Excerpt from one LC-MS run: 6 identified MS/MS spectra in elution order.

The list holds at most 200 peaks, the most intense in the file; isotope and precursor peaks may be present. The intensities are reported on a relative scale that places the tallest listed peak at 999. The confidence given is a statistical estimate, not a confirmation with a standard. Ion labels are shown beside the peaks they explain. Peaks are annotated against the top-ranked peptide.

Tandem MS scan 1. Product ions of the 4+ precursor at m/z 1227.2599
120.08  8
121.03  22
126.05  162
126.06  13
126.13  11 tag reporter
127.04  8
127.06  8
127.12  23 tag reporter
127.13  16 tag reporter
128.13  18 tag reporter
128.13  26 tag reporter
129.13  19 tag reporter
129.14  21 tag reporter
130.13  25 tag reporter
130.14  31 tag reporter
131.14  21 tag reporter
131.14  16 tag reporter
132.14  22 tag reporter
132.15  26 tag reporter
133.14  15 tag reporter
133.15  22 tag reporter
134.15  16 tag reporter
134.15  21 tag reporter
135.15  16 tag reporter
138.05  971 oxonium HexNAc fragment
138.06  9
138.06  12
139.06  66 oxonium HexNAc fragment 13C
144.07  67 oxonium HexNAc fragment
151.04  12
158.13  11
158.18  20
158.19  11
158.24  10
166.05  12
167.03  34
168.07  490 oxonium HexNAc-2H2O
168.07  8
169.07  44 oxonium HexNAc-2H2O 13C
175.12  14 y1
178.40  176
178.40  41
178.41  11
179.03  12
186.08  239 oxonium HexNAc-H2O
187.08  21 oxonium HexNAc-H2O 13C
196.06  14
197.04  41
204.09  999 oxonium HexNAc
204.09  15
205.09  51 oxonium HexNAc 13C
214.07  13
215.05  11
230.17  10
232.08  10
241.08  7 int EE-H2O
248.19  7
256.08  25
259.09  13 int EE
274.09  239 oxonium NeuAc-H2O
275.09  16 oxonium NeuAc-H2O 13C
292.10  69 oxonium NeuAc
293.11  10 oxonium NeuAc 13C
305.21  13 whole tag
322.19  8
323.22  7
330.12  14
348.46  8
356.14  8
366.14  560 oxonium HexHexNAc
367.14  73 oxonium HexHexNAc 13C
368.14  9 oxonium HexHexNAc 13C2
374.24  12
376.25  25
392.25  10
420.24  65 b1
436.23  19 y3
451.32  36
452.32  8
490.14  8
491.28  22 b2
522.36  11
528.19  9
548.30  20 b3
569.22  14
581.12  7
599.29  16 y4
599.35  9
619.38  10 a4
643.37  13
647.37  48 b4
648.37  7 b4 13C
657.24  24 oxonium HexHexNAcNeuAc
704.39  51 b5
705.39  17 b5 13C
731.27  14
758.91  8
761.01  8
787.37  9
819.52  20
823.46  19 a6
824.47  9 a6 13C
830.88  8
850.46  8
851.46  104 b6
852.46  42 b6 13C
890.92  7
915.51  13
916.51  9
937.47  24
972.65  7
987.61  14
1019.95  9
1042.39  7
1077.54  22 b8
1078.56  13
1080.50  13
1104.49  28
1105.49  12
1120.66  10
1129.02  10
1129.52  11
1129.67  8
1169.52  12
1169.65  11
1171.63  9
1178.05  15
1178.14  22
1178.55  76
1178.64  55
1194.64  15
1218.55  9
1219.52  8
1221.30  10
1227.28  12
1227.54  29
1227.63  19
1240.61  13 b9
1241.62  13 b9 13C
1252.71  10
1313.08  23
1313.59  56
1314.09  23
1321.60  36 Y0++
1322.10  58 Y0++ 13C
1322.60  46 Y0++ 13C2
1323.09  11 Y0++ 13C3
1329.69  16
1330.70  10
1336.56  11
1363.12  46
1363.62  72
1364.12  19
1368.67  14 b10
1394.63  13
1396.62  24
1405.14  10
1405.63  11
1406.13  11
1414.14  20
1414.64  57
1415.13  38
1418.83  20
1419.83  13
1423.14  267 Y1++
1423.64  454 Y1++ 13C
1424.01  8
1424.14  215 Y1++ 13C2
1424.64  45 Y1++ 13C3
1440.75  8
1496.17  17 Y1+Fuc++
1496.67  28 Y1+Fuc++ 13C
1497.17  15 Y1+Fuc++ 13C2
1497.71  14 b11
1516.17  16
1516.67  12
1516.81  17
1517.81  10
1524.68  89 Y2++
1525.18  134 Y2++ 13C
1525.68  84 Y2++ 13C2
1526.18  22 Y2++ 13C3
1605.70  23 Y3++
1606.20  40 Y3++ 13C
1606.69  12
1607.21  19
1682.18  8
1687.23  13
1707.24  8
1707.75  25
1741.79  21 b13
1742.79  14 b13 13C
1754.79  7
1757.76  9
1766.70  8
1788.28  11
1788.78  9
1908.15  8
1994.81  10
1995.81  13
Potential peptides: {"[+304.2071]-DAGVGFPEYQEEDN[+2262.8143]STYNFR via the M+1 peak": "90%"}
PTMs: a TMTpro tag on the N-terminus and an N-glycan of composition HexNAc5Hex5Fuc1NeuAc1 on N14
Residues the ladder does not order: P7-E8, E12-D13, N14-T16, N18-F19

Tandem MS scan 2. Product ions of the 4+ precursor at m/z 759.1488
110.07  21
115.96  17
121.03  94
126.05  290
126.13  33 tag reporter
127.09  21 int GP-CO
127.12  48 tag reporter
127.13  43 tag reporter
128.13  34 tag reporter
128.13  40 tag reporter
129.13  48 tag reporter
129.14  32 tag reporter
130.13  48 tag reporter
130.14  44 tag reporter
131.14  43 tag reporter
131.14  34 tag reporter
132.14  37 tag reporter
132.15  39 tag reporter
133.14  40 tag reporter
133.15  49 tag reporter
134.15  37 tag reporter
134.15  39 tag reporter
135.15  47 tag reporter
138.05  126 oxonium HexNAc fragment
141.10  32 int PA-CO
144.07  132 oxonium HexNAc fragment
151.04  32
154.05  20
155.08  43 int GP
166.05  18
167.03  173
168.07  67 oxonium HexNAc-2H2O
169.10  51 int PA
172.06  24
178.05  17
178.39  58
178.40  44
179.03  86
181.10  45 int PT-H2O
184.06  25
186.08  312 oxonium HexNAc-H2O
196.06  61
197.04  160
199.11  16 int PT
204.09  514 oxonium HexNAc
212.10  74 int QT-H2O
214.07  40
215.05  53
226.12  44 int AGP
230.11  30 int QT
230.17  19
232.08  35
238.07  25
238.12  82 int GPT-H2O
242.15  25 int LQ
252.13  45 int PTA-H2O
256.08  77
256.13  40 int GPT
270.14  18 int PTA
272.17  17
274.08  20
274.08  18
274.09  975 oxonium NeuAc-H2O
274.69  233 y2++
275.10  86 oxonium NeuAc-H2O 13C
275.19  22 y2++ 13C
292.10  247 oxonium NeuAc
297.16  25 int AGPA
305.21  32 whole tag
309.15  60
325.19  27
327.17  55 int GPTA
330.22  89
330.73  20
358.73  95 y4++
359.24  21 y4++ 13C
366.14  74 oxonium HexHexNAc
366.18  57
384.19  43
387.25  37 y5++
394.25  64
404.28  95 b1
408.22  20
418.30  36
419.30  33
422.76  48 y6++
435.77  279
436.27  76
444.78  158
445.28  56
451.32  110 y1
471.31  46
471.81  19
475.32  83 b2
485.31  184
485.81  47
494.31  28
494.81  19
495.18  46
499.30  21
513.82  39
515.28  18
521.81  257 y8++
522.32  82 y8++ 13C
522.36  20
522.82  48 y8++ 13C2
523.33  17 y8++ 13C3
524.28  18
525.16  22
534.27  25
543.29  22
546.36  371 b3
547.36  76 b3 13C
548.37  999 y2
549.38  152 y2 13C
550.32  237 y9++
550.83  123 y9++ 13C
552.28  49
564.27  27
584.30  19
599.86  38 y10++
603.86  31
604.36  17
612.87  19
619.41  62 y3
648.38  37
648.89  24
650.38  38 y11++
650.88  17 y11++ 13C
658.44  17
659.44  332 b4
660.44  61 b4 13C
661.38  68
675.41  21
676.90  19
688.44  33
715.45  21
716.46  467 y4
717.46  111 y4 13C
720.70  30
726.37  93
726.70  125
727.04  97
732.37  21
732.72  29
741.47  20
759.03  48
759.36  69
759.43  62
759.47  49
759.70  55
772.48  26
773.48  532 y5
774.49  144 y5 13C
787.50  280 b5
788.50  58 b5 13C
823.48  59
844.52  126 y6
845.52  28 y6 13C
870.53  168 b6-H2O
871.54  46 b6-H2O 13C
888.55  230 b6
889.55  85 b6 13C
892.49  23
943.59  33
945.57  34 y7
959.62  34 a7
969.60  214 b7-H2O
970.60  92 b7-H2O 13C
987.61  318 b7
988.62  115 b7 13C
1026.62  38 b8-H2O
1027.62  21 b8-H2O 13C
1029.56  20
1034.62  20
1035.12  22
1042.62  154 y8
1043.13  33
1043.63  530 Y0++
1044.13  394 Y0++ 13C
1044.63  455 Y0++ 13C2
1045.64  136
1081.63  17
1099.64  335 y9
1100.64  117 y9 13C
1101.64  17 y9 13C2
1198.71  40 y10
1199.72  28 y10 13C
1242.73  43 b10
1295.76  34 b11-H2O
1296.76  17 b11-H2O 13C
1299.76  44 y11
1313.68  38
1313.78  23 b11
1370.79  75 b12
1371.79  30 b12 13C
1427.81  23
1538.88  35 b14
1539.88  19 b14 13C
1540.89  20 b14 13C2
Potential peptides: {"[+304.2071]-VAALQTVGPTAGPAPK[+304.2071] and O-linked sugar of composition HexNAc1Hex1NeuAc2 (+947.323 Da), position not fixed by the fragments": "90%"}

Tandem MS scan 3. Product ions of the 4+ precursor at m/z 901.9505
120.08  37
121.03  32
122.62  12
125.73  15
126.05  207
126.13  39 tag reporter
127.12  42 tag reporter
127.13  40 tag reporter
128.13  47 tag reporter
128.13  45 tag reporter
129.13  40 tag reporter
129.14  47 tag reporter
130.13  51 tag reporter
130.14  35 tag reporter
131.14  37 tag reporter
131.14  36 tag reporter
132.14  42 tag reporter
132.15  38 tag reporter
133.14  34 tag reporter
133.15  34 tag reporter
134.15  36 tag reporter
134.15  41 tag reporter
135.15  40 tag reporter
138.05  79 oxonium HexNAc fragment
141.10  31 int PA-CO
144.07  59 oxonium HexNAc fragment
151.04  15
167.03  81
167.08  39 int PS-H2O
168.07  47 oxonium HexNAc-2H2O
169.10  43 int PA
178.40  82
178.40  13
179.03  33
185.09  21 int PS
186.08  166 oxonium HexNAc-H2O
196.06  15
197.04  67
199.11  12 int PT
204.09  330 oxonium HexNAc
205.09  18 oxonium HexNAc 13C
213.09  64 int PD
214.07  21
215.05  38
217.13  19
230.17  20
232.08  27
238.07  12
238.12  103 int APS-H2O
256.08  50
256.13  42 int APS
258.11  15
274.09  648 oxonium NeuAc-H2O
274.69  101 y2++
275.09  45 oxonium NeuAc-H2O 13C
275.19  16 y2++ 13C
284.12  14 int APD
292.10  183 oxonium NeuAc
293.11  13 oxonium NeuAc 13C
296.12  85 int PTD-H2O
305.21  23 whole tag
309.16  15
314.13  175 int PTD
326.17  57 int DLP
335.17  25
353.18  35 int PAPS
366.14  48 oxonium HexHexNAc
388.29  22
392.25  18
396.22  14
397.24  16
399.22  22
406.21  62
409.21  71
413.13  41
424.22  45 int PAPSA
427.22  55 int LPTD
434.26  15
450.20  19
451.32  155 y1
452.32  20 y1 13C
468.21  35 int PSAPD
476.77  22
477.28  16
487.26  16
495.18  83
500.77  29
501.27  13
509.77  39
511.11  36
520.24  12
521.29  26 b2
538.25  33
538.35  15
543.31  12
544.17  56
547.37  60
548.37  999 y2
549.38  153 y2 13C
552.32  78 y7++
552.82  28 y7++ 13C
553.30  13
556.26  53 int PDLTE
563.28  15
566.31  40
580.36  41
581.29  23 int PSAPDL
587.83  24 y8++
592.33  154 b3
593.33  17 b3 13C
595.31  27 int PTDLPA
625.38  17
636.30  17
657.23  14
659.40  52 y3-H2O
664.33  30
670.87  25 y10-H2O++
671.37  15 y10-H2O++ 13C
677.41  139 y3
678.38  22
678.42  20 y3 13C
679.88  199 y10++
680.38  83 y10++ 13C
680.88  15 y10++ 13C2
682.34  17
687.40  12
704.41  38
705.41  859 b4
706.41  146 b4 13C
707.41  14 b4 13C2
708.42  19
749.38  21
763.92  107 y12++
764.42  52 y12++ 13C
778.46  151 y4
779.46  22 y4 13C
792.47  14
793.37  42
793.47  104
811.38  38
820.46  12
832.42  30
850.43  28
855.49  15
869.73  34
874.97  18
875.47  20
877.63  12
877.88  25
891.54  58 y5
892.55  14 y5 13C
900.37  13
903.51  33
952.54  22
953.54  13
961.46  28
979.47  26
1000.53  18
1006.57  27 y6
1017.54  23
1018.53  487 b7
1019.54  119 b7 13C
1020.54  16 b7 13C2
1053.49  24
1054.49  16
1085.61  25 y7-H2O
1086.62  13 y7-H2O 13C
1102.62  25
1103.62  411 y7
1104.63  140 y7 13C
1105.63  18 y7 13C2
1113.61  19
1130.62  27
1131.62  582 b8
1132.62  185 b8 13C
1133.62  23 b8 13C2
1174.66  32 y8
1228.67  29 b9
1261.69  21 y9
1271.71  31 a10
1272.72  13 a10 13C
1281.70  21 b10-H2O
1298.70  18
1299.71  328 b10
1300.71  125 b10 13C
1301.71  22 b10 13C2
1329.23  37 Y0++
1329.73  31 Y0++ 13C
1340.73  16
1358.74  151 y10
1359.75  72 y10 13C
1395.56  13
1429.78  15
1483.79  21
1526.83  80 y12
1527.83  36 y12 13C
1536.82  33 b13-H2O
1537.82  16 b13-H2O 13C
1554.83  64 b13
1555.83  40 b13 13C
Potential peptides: {"[+304.2071]-SEALPTDLPAPSAPDLTEPK[+304.2071], carrying O-linked sugar of composition HexNAc1Hex1NeuAc2 (+947.323 Da) at an undetermined site": "90%"}

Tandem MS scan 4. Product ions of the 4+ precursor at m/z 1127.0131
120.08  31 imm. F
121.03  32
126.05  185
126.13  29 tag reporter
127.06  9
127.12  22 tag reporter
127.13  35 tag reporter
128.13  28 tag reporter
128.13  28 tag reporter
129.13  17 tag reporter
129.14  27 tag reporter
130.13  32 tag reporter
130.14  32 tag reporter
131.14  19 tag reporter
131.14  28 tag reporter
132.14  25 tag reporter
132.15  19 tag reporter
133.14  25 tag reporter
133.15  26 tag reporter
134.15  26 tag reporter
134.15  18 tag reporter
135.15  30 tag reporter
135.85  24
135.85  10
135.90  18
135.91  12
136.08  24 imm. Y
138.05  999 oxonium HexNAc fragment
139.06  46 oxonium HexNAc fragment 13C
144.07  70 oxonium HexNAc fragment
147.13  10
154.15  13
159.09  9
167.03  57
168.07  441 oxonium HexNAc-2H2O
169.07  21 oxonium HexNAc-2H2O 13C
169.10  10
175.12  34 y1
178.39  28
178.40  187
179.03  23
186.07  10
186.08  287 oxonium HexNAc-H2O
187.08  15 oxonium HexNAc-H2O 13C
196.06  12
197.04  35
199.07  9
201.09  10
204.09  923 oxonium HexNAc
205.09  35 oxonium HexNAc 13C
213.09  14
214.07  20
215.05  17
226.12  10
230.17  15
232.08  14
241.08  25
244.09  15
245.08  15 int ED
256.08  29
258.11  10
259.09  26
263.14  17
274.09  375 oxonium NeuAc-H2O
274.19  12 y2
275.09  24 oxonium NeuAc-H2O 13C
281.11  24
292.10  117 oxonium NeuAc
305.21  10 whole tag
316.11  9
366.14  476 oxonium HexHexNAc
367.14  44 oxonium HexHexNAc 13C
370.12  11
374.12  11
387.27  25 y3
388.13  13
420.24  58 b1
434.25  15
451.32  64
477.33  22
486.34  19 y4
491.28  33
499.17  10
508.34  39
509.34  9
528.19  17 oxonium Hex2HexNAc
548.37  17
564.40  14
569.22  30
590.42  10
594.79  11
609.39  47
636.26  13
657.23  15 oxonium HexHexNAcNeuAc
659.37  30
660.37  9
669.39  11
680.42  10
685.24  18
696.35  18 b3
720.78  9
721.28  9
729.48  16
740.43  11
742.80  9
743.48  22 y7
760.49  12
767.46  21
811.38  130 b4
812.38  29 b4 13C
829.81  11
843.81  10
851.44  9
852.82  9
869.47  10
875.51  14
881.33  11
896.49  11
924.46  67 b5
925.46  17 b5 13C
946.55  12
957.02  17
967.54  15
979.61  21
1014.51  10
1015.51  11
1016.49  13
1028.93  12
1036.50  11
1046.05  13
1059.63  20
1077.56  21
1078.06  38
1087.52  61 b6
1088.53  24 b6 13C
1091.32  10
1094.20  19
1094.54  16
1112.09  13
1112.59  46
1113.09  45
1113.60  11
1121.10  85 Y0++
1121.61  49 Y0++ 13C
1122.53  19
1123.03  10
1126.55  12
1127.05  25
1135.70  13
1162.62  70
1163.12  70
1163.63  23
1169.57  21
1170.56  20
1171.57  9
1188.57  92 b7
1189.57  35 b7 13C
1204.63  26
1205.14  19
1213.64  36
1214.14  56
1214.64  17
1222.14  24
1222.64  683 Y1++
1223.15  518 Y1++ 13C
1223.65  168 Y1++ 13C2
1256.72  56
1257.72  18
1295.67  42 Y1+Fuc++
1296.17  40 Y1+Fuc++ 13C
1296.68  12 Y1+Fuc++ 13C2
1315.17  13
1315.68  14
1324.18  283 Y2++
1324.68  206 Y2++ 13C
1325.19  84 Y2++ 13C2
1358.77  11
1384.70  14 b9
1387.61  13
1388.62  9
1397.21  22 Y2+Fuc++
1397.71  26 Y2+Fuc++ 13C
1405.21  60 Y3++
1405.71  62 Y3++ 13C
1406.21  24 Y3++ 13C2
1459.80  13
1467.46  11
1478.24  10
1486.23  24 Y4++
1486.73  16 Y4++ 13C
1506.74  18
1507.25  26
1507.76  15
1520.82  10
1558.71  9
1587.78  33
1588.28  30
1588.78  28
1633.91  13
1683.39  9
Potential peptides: {"[+304.2071]-DFEDLYTPVN[+2262.8143]GSIVIVR via the M+1 peak": "90%"}
PTMs: a TMTpro tag on the N-terminus and an N-glycan of composition HexNAc5Hex5Fuc1NeuAc1 on N10
Residues the ladder does not order: F2-E3, P8-V9, G11-I13

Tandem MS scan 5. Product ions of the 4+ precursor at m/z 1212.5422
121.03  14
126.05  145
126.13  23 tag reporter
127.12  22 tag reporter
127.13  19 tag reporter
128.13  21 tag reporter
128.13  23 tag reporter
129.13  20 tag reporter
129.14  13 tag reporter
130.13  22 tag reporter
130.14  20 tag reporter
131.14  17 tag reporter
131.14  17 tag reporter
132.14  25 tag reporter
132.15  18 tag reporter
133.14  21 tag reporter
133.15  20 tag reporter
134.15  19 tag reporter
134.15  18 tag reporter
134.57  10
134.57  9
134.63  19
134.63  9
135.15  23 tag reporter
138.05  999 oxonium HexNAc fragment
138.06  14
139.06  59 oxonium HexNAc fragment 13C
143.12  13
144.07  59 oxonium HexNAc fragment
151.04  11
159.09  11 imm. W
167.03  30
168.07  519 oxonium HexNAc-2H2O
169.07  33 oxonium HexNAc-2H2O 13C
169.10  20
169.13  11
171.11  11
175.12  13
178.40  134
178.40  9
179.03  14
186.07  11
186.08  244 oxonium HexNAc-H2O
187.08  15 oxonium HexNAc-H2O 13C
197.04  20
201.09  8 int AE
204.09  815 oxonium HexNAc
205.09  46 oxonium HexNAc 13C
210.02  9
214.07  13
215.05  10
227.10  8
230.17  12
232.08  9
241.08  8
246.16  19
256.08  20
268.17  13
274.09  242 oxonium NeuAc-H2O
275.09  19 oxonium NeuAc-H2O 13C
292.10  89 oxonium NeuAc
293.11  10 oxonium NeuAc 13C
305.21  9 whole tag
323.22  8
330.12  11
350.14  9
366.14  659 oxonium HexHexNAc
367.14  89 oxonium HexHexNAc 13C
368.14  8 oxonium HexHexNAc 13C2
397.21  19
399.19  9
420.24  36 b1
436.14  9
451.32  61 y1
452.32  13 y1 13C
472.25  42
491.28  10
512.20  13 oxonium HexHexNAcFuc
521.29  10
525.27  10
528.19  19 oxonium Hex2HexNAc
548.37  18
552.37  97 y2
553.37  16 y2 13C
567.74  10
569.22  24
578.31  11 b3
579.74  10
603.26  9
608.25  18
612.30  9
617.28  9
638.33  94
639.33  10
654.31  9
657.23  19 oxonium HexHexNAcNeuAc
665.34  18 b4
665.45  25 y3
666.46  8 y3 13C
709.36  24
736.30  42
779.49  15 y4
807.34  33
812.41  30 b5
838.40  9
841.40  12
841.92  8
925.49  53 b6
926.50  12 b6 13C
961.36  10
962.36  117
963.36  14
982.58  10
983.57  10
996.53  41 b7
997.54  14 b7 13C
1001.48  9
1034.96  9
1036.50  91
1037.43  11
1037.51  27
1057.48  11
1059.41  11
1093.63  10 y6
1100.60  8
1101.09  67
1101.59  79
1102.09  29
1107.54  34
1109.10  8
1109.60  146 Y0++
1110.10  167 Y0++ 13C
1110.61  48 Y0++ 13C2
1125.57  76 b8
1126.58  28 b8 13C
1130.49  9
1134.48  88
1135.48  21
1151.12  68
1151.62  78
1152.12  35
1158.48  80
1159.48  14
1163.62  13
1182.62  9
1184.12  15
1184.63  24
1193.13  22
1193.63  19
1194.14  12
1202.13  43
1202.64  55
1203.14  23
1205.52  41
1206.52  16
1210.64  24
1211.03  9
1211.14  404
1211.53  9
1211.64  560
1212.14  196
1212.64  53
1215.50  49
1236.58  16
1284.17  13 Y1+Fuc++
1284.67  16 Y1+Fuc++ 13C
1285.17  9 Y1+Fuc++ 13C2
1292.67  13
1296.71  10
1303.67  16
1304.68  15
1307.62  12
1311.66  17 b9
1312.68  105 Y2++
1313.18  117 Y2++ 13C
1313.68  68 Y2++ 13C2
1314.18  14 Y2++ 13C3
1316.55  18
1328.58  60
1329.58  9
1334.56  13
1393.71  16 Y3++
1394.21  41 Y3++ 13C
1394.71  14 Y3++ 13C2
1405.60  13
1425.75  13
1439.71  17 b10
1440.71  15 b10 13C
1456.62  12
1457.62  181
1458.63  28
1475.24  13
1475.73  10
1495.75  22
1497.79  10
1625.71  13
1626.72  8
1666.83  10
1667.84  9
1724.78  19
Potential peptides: {"[+304.2071]-DASSFLAEWQN[+2627.9465]ITK[+304.2071] via the M+1 peak": "90%"}
PTMs: a TMTpro tag on the N-terminus, an N-glycan of composition HexNAc6Hex6Fuc1NeuAc1 on N11 and a TMTpro tag on K14
Residues the ladder does not order: A2-S3

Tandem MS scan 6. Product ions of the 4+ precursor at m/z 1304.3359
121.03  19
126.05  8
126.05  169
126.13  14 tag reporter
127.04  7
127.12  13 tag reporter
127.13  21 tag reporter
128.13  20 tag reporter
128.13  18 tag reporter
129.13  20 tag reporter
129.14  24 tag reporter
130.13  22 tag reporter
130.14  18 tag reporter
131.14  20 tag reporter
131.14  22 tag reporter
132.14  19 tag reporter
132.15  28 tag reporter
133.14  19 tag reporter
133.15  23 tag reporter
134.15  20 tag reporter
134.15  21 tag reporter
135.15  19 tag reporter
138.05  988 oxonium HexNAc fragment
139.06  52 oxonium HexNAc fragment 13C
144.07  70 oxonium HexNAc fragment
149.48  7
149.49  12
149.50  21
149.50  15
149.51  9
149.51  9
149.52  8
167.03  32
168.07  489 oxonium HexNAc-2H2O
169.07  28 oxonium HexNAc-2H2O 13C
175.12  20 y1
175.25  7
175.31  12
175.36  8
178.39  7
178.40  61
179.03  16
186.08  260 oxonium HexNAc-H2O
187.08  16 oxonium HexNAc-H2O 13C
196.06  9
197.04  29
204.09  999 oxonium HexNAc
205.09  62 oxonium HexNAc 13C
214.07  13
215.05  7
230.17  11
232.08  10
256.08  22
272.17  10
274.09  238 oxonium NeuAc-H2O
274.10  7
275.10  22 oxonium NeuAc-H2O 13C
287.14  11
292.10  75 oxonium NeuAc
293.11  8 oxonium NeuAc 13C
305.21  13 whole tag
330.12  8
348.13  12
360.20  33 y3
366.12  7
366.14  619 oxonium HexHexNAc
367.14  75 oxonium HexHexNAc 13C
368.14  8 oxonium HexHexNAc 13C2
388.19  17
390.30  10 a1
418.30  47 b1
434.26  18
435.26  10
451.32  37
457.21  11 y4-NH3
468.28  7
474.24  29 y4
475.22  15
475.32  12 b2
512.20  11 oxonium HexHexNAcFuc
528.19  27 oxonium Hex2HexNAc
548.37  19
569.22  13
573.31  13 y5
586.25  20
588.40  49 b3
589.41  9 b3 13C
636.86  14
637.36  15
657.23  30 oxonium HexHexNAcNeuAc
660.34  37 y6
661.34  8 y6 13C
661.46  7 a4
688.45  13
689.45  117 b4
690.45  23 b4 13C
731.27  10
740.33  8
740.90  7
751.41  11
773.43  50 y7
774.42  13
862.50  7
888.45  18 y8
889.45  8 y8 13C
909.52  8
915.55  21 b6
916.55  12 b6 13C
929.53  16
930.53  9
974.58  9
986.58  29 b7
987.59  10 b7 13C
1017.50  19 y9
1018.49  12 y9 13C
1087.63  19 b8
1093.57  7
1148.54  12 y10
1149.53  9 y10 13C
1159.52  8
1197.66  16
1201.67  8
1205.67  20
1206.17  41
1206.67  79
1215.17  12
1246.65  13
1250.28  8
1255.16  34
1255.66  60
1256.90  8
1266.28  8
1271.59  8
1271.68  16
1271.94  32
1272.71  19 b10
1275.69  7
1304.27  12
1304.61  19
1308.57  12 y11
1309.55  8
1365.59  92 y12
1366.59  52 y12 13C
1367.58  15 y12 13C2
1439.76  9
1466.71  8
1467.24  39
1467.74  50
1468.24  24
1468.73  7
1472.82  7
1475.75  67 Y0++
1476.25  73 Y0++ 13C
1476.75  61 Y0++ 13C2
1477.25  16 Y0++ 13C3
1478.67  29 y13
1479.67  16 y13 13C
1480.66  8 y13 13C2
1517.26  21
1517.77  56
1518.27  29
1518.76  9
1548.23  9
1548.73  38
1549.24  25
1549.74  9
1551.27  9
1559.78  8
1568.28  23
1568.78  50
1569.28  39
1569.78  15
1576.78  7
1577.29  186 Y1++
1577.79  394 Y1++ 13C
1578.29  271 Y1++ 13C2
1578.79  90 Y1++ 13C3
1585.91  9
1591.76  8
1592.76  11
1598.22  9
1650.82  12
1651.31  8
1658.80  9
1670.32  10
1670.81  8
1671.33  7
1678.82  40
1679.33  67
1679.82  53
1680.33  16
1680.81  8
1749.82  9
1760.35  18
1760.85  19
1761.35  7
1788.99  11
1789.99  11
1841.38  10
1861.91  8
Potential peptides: {"[+304.2071]-LGLTPEATN[+2262.8143]ASLLGC[+57.0215]MEDLSVNGQR via the M+1 peak": "90%"}
PTMs: a TMTpro tag on the N-terminus, an N-glycan of composition HexNAc5Hex5Fuc1NeuAc1 on N9 and carbamidomethylation on C15
Residues the ladder does not order: P5-E6, N9-A10, S11-L12, G23-Q24

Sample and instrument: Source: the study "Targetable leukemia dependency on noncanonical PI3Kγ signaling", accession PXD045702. The material is from Homo sapiens. The proteins underwent trypsin digestion. The fragmentation method was HCD, and the measurements were made on Orbitrap Fusion Lumos.